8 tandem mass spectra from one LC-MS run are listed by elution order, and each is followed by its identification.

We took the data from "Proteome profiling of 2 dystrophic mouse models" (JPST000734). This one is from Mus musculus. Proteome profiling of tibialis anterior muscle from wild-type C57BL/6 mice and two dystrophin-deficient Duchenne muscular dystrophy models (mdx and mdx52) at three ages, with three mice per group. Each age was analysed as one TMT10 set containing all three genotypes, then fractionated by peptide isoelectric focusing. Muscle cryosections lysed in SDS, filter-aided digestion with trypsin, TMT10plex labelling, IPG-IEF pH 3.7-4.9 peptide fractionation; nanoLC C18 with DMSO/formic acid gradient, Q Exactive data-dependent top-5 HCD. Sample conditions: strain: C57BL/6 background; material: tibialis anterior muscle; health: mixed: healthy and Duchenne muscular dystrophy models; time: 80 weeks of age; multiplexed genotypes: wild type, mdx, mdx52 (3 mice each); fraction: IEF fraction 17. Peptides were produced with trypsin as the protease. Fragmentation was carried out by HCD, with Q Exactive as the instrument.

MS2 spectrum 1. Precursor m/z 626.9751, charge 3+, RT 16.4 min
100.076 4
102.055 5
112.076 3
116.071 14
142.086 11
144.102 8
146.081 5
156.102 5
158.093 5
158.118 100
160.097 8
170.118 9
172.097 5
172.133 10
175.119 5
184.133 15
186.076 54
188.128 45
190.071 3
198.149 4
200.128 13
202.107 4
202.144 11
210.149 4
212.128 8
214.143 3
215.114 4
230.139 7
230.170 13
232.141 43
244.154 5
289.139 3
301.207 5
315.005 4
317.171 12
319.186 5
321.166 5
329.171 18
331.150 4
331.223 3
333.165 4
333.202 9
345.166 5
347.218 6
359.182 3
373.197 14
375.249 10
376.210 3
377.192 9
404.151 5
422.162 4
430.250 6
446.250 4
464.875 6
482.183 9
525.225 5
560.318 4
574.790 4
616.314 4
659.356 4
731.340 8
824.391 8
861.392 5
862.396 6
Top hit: (tmt)-AEGEDEEGK(tmt)EDGR
Posterior probability: 0.90
Molecular formula: C70[13C]8H125N19[15N]2O32
Error: +1.4 ppm
Explained intensity: 17%
Bonds covered: 6 of 12
Source protein: A kinase (PRKA) anchor protein 8-like (Akap8l, Q5RL57)
Order not fixed by the main ion series: G3-E4, E6-D11
Peak annotations:
ion	m/z
immonium E	102.055
y1-NH3	158.093
y1	175.119
y2-NH3	215.114
intact tag	230.170
y2	232.141
b1	301.207
b2	430.250
y8(2+)	574.790
b4	616.314
b5	731.340
b11(2+)	824.391

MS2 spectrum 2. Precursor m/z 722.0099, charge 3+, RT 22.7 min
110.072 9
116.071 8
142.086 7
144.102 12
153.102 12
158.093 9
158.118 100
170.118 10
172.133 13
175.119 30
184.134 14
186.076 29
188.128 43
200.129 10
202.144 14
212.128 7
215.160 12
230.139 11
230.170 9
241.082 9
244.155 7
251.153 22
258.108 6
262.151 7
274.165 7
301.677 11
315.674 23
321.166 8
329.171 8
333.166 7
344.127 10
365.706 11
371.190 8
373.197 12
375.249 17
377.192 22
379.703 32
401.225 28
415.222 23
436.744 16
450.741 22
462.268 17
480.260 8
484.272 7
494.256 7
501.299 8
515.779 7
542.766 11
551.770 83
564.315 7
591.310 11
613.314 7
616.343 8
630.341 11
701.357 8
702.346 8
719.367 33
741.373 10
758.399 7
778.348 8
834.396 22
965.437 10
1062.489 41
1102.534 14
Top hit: (tmt)-RDEQAASDPMDQETVSR
Posterior probability: 0.99
Molecular formula: C83[13C]4H143N26[15N]O35S
Error: +0.6 ppm
Explained intensity: 51%
Bonds covered: 14 of 16
Source protein: Protein MON2 homolog (Mon2, Q80TL7)
Order not fixed by the main ion series: R1-D2, T14-V15
Peak annotations:
ion	m/z
y1-NH3	158.093
y1	175.119
intact tag	230.170
b2(2+)	251.153
int(EQ)	258.108
y2	262.151
b3(2+)	315.674
int(DPM)	344.127
b4-NH3(2+)	371.190
b4(2+)	379.703
b5(2+)	415.222
b6(2+)	450.741
y4	462.268
b2-NH3	484.272
b7(2+)	494.256
b2	501.299
b8-H2O(2+)	542.766
b8(2+)	551.770
y5	591.310
b3-NH3	613.314
b3	630.341
y6-H2O	701.357
y6-NH3	702.346
y6	719.367
b4-NH3	741.373
b4	758.399
b12-H2O(2+)	778.348
y7	834.396
y8	965.437
y9	1062.489
b8	1102.534

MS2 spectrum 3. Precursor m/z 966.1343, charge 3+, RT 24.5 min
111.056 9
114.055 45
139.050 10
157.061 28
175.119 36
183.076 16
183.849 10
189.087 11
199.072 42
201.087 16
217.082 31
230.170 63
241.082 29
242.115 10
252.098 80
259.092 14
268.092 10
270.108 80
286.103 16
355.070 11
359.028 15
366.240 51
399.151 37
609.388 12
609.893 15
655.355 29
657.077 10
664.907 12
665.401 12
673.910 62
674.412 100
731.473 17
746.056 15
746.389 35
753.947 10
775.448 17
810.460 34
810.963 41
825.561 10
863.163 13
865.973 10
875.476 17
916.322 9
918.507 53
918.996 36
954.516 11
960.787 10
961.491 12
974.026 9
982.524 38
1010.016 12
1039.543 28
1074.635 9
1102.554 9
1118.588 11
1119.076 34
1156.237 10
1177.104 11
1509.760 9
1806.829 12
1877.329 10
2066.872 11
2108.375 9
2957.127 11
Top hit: (ac)-ASSEEDGTNGASEASDEK(tmt)EAAGK(tmt)R
Posterior probability: 0.90
Molecular formula: C110[13C]8H192N32[15N]2O50
Error: +2.6 ppm
Explained intensity: 54%
Bonds covered: 11 of 23
Source protein: Very-long-chain (3R)-3-hydroxyacyl-CoA dehydratase 1 (Hacd1, Q9QY80)
Order not fixed by the main ion series: S3-D6, G7-T8, G10-A11, S12-E13, A14-D16, K18-E19, A20-K23
Peak annotations:
ion	m/z
b1	114.055
y1	175.119
b2-H2O	183.076
b2	201.087
intact tag	230.170
b3-H2O	270.108
y5(2+)	366.240
b4-H2O	399.151
y7(2+)	609.388
y7(2+) 13C	609.893
y8-H2O(2+)	664.907
y8-NH3(2+)	665.401
y8(2+)	673.910
y8(2+) 13C	674.412
y5	731.473
y11(2+)	810.460
y11(2+) 13C	810.963
y12-H2O(2+)	865.973
b9-NH3	916.322
y13(2+)	918.507
y15-NH3(2+)	974.026
y15(2+)	982.524
y16(2+)	1039.543
y18(2+)	1118.588

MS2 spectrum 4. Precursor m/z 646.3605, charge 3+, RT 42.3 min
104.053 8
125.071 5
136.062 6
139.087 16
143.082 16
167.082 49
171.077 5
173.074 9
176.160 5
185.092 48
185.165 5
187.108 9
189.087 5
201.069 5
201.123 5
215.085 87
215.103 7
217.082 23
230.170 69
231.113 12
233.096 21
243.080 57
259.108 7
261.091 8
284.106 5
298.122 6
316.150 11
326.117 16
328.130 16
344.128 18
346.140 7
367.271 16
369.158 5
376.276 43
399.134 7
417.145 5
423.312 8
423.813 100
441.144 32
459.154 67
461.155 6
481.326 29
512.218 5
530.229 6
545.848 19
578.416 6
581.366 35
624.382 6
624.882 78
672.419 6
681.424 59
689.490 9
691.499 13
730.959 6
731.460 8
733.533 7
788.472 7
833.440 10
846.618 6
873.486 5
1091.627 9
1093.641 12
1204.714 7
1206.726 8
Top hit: (ac)-SMTDVLSAEDIK(tmt)K(tmt)
Posterior probability: 0.99
Molecular formula: C78[13C]8H147N17[15N]2O28S
Error: +0.2 ppm
Explained intensity: 60%
Bonds covered: 11 of 12
Source protein: Parvalbumin alpha (Pvalb, P32848)
Order not fixed by the main ion series: S1-M2
Peak annotations:
ion	m/z
immonium M	104.053
int(DV-CO)	187.108
int(TD-CO)	189.087
int(LS)	201.123
int(DV)	215.103
int(TD)	217.082
intact tag	230.170
a2	233.096
b2-H2O	243.080
b2	261.091
int(TDV)	316.150
b3-H2O	344.128
y2(2+)	367.271
y1	376.276
y3(2+)	423.813
b4-H2O	459.154
y4(2+)	481.326
y5(2+)	545.848
y6(2+)	581.366
y7(2+)	624.882
y8-H2O(2+)	672.419
y8(2+)	681.424
y9(2+)	730.959
y9(2+) 13C	731.460
y2	733.533
y10(2+)	788.472
y3	846.618

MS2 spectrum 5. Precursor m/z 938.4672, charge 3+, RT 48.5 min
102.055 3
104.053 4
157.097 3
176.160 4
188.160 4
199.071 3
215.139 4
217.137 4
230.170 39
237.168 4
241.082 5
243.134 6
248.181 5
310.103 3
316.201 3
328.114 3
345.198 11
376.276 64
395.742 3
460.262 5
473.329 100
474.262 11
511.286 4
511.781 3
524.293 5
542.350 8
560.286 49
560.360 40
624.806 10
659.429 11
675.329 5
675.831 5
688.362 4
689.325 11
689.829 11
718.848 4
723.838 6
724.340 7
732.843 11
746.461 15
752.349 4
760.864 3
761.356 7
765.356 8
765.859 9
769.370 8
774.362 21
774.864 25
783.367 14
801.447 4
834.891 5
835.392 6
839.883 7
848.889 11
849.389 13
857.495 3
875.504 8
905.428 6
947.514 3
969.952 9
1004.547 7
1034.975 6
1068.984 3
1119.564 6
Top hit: (tmt)-DRFGLEGDEESTMLEESVSPK(tmt)
Posterior probability: 0.99
Molecular formula: C114[13C]8H195N27[15N]2O44S
Error: -1.6 ppm
Explained intensity: 81%
Bonds covered: 15 of 20
Source protein: Talin-2 (Tln2, Q71LX4)
Order not fixed by the main ion series: R2-E6, G7-D8
Peak annotations:
ion	m/z
immonium E	102.055
immonium M	104.053
int(LE-CO)	215.139
intact tag	230.170
y2(2+)	237.168
int(LE)	243.134
b1	345.198
y1	376.276
y2	473.329
b6(2+)	474.262
y3-H2O	542.350
b8(2+)	560.286
y3	560.360
b9(2+)	624.806
y4	659.429
b4-NH3	688.362
b10(2+)	689.325
b10(2+) 13C	689.829
b11-H2O(2+)	723.838
b11-H2O(2+) 13C	724.340
b11(2+)	732.843
y5	746.461
b12-H2O(2+)	774.362
b12-H2O(2+) 13C	774.864
b12(2+)	783.367
b5-NH3	801.447
b13-H2O(2+)	839.883
b13(2+)	848.889
b13(2+) 13C	849.389
y6-H2O	857.495
y6	875.504
b14(2+)	905.428
b6	947.514
b15(2+)	969.952
b17-H2O(2+)	1068.984
b8	1119.564

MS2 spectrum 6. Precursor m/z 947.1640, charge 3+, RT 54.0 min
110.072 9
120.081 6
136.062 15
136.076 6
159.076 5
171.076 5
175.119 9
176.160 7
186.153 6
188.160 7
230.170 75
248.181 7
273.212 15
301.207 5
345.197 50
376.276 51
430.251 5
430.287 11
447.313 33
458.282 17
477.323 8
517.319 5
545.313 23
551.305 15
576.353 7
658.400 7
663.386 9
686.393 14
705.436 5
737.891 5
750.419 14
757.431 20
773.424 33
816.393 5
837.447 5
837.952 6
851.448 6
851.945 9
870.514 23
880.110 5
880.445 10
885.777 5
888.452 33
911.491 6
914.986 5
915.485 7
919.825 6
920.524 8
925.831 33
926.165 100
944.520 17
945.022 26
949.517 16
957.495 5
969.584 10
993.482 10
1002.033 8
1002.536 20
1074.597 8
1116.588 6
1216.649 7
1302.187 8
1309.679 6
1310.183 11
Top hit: (tmt)-DLSIDDTSQIRVEAM(ox)GISSEAK(tmt)
Posterior probability: 0.99
Molecular formula: C113[13C]8H205N29[15N]2O44S
Error: +0.5 ppm
Explained intensity: 57%
Bonds covered: 13 of 21
Source protein: Titin (Ttn, A2ASS6)
Order not fixed by the main ion series: T7-E13, A14-M15, G16-I17
Peak annotations:
ion	m/z
intact tag	230.170
b1	345.197
y1	376.276
a2	430.287
y2	447.313
b2	458.282
a3	517.319
b3	545.313
y3	576.353
b4	658.400
y4	663.386
y5	750.419
b5	773.424
b13(2+)	851.448
b13(2+) 13C	851.945
b6	888.452
y7	920.524
p-CH4SO(3+)	925.831
p-CH4SO(3+) 13C	926.165
y9-CH4SO	1074.597

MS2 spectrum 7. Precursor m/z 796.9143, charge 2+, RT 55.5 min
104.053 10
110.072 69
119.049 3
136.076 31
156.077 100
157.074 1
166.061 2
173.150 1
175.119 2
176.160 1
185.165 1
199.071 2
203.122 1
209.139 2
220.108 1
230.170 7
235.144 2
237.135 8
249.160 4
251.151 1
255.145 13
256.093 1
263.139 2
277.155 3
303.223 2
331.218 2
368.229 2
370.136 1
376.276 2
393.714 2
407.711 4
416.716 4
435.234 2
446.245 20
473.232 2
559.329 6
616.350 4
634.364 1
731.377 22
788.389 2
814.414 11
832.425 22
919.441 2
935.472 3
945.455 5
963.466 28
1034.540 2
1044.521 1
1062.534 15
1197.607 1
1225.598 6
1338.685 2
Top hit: (tmt)-TDIGDTMVYLVH
Posterior probability: 0.99
Molecular formula: C68[13C]4H114N15[15N]O22S
Error: +1.4 ppm
Explained intensity: 90%
Bonds covered: 11 of 11
Source protein: Leucine--tRNA ligase, cytoplasmic (Lars1, Q8BMJ2)
Order not fixed by the main ion series: none
Peak annotations:
ion	m/z
immonium M	104.053
immonium H	110.072
immonium Y	136.076
y1	156.077
intact tag	230.170
int(VY-CO)	235.144
y2-H2O	237.135
int(YL-CO)	249.160
y2	255.145
int(VY)	263.139
int(YL)	277.155
a1	303.223
b1	331.218
y3	368.229
b2	446.245
b3	559.329
b4	616.350
b5	731.377
b6-H2O	814.414
b6	832.425
a7	935.472
b7-H2O	945.455
b7	963.466
a8	1034.540
b8-H2O	1044.521
b8	1062.534
a9	1197.607
b9	1225.598
b10	1338.685

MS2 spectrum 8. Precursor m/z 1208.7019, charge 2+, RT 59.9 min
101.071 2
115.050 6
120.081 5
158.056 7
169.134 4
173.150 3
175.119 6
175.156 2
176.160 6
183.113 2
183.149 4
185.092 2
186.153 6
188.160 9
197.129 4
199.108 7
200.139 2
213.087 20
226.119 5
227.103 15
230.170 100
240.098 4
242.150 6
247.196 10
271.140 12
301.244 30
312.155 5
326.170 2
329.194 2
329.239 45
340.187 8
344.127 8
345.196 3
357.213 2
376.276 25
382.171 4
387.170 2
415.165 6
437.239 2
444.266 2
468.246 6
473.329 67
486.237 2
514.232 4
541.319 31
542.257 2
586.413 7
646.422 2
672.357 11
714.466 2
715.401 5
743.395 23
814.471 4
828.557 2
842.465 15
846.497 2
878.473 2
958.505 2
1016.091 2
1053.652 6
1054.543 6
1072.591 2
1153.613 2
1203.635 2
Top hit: (tmt)-VPDMAVPDVPLPELQLPK(tmt)
Posterior probability: 0.99
Molecular formula: C106[13C]8H188N22[15N]2O30S
Error: +1.6 ppm
Explained intensity: 80%
Bonds covered: 12 of 17
Source protein: Periaxin (Prx, O55103)
Order not fixed by the main ion series: P2-D3, P7-D8, P10-L11, P12-L14
Peak annotations:
ion	m/z
immonium Q	101.071
int(VP-CO)	169.134
int(PD-CO)	185.092
int(VP)	197.129
int(PE-CO)	199.108
int(PD)	213.087
int(PE)	227.103
intact tag	230.170
int(LQ)	242.150
a1	301.244
int(VPD)	312.155
b1	329.239
int(LPE)	340.187
int(PDM)	344.127
y1	376.276
int(PDMA)	415.165
int(PLPE)	437.239
int(PELQ)	468.246
y2	473.329
int(PDMAV)	514.232
b3	541.319
y3	586.413
b4	672.357
y4	714.466
a5	715.401
b5	743.395
a6	814.471
b6	842.465
y7	1053.652
b8	1054.543
b9	1153.613